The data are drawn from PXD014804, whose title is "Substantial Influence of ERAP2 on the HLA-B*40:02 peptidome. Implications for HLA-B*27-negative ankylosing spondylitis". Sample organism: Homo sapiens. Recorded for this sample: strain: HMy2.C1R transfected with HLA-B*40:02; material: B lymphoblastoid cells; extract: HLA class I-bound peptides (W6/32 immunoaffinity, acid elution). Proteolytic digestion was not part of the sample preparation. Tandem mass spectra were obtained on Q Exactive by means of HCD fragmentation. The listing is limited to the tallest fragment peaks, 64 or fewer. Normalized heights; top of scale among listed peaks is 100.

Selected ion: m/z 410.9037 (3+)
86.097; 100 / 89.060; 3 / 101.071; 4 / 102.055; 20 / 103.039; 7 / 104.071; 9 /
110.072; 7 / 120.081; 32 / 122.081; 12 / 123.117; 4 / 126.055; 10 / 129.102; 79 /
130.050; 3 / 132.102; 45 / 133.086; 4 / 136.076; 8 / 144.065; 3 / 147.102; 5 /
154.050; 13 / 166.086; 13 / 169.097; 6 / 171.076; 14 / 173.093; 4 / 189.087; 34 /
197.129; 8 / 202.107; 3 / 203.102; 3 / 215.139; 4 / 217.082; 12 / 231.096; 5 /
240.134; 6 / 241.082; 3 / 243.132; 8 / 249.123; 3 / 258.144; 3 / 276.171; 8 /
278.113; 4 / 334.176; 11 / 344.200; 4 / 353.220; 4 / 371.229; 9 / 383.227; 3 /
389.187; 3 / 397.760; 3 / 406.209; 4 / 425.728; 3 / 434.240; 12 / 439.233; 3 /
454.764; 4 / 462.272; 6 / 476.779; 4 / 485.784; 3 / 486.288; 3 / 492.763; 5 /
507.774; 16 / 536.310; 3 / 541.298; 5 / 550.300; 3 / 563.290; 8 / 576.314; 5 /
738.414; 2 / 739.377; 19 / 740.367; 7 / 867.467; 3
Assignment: KEIKQLTEEL (90%)
PTMs: none
Chemical formula: C54H95N13O19
Calculated mass: 1229.6867 Da
Precursor error: +2.1 ppm
Explained intensity: 33%
Organism: Homo sapiens
Precursor neutral mass: 1229.689 Da
Order not fixed by the main ion series: K1-E2, K4-E8
Assignments:
86.097; 100 (Imm-L/I) / 89.060; 3 (?) / 101.071; 4 (Imm-Q) / 102.055; 20 (Imm-E) / 103.039; 7 (?) / 104.071; 9 (?) /
110.072; 7 (?) / 120.081; 32 (?) / 122.081; 12 (?) / 123.117; 4 (?) / 126.055; 10 (?) / 129.102; 79 (?) /
130.050; 3 (?) / 132.102; 45 (y1+) / 133.086; 4 (?) / 136.076; 8 (?) / 144.065; 3 (?) / 147.102; 5 (?) /
154.050; 13 (?) / 166.086; 13 (?) / 169.097; 6 (?) / 171.076; 14 (?) / 173.093; 4 (?) / 189.087; 34 (?) /
197.129; 8 (?) / 202.107; 3 (?) / 203.102; 3 (?) / 215.139; 4 (?) / 217.082; 12 (?) / 231.096; 5 (?) /
240.134; 6 (b2-H2O+) / 241.082; 3 (?) / 243.132; 8 (y2-H2O+) / 249.123; 3 (?) / 258.144; 3 (b2+) / 276.171; 8 (?) /
278.113; 4 (?) / 334.176; 11 (?) / 344.200; 4 (?) / 353.220; 4 (b3-H2O+) / 371.229; 9 (b3+) / 383.227; 3 (?) /
389.187; 3 (?) / 397.760; 3 (?) / 406.209; 4 (?) / 425.728; 3 (?) / 434.240; 12 (?) / 439.233; 3 (?) /
454.764; 4 (?) / 462.272; 6 (?) / 476.779; 4 (b8-H2O++) / 485.784; 3 (b8++) / 486.288; 3 (b8++ 13C) / 492.763; 5 (?) /
507.774; 16 (?) / 536.310; 3 (?) / 541.298; 5 (b9-H2O++) / 550.300; 3 (b9++) / 563.290; 8 (?) / 576.314; 5 (?) /
738.414; 2 (?) / 739.377; 19 (?) / 740.367; 7 (?) / 867.467; 3 (?)
Probably co-isolated: SEFKYNKPAF, charge 3, m/z 410.88; its peaks: y1+ 166.09, b2+ 217.08, y3+ 334.18, y4+ 462.27, y5+ 576.31, y6+ 739.38, y7+ 867.47